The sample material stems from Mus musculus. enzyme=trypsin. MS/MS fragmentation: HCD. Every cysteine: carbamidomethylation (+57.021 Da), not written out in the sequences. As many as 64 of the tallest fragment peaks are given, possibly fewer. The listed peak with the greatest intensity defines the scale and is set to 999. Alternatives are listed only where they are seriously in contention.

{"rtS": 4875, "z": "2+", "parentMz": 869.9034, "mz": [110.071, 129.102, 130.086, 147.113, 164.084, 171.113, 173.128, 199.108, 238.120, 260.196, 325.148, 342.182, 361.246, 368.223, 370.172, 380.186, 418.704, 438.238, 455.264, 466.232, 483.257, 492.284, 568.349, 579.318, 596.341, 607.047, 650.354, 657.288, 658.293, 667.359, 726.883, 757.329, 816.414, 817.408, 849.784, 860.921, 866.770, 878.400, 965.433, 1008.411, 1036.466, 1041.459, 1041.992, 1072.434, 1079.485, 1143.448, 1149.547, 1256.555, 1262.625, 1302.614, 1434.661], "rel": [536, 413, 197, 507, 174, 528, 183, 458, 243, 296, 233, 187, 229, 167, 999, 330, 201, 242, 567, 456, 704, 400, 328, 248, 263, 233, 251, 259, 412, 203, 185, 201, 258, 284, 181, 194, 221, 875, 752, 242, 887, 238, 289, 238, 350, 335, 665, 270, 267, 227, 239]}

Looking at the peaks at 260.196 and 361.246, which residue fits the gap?
Subtraction gives 101.050, which matches the residue mass of threonine (T) (101.048).

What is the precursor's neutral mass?
Applying (m/z − 1.00728) × 2 yields 1737.792 Da.

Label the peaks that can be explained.
129.102 (y1-H2O); 130.086 (y1-NH3); 147.113 (y1); 171.113 (a2); 199.108 (b2); 238.120 (b3-H2O); 260.196 (y2); 361.246 (y3); 370.172 (b4); 455.264 (a5); 466.232 (b5-NH3); 483.257 (b5); 568.349 (a6); 579.318 (b6-NH3); 596.341 (b6); 650.354 (b7-NH3); 1072.434 (y9); 1256.555 (y11)

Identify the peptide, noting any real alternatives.
PTGNLLASCSDDM[+15.9949]TLK (very high)